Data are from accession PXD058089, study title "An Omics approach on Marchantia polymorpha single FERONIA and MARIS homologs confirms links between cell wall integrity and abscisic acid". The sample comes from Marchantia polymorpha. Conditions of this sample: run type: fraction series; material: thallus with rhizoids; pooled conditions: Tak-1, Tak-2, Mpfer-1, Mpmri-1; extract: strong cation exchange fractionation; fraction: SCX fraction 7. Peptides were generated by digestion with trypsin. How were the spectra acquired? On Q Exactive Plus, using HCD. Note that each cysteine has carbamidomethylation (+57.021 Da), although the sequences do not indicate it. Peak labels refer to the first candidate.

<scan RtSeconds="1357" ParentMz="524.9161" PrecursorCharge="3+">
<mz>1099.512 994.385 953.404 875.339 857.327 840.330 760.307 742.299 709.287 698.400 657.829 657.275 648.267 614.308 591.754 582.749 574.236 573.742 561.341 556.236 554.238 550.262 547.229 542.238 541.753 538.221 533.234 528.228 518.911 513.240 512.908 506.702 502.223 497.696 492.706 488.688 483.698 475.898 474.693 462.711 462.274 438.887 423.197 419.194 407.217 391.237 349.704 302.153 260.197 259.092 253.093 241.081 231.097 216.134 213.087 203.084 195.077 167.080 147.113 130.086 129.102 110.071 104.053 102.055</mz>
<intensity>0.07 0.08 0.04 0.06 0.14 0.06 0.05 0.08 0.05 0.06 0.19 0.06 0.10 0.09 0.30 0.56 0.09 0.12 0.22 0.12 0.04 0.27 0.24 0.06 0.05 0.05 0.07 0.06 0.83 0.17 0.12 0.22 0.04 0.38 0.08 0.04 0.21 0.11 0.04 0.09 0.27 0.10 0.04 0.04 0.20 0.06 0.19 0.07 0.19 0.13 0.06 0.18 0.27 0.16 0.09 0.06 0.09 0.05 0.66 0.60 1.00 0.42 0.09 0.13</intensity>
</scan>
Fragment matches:
147.113,y1 +K
260.197,y2 +I
391.237,y3 +M
462.274,y4 +A
561.341,y5 +V
698.400,y6 +H
349.704,y6^2
407.217,y7^2 +D
1099.512,y10 +GND
550.262,y10^2
614.308,y11^2 +K
657.829,y12^2 +S
438.887,y12^3
259.092,b2 +EE
760.307,b7
875.339,b8 +D
506.702,b9^2 +H
556.236,b10^2 +V
591.754,b11^2 +A
657.275,b12^2 +M
129.102,y1-18
130.086,y1-17
541.753,y10-17^2
241.081,b2-18
742.299,b7-18
857.327,b8-18
994.385,b9-18
497.696,b9-18^2
547.229,b10-18^2
582.749,b11-18^2
648.267,b12-18^2
102.055,a1
231.097,a2
518.911,parent-18^3
203.084,int. AM
216.134,int. SK
253.093,int. DH
302.153,int. VAM
423.197,int. DHVA
104.053,imm. M
110.071,imm. H
Possible peptides:
- EESKGNDDHVAMIK [very strong, 99%]
Modified residues: none; Formula: C64H105N19O25S; Matched intensity: 83%; Bonds covered: 10 of 13; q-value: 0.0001; Source protein: 14-3-3 domain-containing protein (AXG93_1130s1190, A0A176VJA6); Protein positions: 76-89; Order not shown by the fragments: G5-D7